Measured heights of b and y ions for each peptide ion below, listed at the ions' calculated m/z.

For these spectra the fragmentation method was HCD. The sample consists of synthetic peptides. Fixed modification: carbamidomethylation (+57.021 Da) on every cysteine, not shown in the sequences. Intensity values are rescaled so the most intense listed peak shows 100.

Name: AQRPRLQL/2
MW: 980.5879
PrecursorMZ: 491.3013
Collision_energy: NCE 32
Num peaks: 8
132.102 18 y(1)+
305.183 64 b(5)++
356.204 100 b(3)+
361.725 18 b(6)++
425.754 45 b(7)++
453.257 18 b(4)+
609.358 9 b(5)+
626.398 55 y(5)+

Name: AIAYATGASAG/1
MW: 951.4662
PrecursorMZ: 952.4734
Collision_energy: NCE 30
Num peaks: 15
147.076 4 y(2)+
185.128 36 b(2)+
234.108 13 y(3)+
256.166 100 b(3)+
305.146 6 y(4)+
362.167 10 y(5)+
419.229 30 b(4)+
463.215 37 y(6)+
490.266 21 b(5)+
534.252 12 y(7)+
591.314 16 b(6)+
648.335 27 b(7)+
697.315 6 y(8)+
719.372 19 b(8)+
806.404 6 b(9)+

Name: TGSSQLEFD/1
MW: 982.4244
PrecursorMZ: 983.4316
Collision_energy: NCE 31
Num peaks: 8
134.045 9 y(1)+
159.076 29 b(2)+
246.108 50 b(3)+
281.113 56 y(2)+
333.140 24 b(4)+
461.199 100 b(5)+
574.283 91 b(6)+
703.326 55 b(7)+